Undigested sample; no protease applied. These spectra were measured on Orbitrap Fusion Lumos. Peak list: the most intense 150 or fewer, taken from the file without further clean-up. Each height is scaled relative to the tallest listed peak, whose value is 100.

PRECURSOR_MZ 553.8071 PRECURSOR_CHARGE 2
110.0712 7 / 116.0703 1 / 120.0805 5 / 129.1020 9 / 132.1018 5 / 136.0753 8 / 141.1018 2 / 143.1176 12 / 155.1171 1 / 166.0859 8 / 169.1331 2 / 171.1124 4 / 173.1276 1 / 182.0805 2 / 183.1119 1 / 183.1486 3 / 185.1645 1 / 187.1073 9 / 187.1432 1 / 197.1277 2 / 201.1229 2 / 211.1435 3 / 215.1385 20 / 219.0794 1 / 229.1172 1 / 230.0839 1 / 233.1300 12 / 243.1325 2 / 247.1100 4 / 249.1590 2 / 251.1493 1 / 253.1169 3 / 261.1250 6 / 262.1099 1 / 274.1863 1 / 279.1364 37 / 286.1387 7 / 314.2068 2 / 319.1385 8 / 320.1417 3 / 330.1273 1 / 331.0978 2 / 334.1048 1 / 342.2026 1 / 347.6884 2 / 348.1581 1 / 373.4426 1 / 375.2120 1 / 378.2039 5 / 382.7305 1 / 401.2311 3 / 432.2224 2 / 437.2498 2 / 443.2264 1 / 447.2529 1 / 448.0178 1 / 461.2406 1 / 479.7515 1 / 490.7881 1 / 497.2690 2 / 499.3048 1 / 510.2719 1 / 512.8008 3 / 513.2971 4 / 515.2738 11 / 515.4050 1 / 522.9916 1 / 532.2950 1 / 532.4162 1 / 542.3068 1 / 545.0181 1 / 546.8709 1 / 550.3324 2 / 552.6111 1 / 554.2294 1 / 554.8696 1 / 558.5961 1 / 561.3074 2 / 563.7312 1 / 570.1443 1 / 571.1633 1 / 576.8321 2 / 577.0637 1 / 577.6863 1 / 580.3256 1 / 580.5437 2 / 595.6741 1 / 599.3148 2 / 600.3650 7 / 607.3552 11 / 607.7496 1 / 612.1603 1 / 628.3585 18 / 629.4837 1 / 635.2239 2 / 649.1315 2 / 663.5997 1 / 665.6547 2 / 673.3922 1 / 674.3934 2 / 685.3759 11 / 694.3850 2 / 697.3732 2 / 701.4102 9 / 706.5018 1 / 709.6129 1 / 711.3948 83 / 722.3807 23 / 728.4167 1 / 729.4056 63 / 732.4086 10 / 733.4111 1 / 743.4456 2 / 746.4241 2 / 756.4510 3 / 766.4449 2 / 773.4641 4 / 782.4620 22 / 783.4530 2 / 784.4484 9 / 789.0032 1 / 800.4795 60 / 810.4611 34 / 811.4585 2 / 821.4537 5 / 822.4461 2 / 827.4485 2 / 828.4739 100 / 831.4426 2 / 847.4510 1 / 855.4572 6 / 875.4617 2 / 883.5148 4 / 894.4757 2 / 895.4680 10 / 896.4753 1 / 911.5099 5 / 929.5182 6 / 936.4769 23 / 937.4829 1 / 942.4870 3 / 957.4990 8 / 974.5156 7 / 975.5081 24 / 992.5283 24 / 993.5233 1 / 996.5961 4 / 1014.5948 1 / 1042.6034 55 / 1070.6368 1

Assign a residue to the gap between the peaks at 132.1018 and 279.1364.
The gap is 147.0346, which matches methionine (M) with oxidation, residue mass 147.0354.

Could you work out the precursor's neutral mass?
In daltons, 1105.600, from (m/z − 1.00728) × 2.

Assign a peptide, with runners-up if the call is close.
{"RIMNLTVM[+15.9949]L": "99%"}

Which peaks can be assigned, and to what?
y1 132.1018, int TV-CO 173.1276, int TV-H2O 183.1119, int TV 201.1229, y2-CH4SO 215.1385, int VM[+15.9949] 247.1100, y2-H2O 261.1250, y2 279.1364, y3-CH4SO 314.2068, int TVM[+15.9949] 348.1581, y3 378.2039, b3 401.2311, y4-H2O 461.2406, b4-H2O 497.2690, b4 515.2738, a5 600.3650, b5 628.3585, a6 701.4102, b6-H2O 711.3948, b6 729.4056, a7 800.4795, b7-H2O 810.4611, b7-H2O isotope 811.4585, b7 828.4739, b8-CH4SO 911.5099, b8-H2O 957.4990, b8 975.5081

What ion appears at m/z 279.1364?
The ion observed at m/z 279.1364 is y2. It represents the last 2 residues (ML), charge 1+.

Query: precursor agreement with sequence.
Using the theoretical m/z of 553.8067, one obtains an error of +0.8 ppm.

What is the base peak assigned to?
m/z: 828.4739 | Ion: b7 | Description: the first 7 residues (RIMNLTV), charge 1+